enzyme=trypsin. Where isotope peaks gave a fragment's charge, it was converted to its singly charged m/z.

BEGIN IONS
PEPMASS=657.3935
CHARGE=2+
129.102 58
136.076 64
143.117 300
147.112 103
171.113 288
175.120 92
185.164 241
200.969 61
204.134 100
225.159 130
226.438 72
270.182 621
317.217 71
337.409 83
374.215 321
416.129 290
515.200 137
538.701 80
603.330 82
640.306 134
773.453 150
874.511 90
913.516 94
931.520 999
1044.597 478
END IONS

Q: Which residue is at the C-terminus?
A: Lysine (K)

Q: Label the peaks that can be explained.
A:
y(10)	931.520
b(3)	270.182
y(11)	1044.597
a(2)	143.117
b(2)	171.113
y(8)	773.453
y(1)	147.112
y(2)	204.134
y(10)-H2O	913.516
y(9)	874.511
y(3)	317.217
y(1)-H2O	129.102

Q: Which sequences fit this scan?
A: {"GIVIGTGLNTAIGK": "99%"}

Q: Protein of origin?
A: Calcium-transporting ATPase (LOC113491725, A0A7E5V8N1, Trichoplusia ni), residues 221 to 234.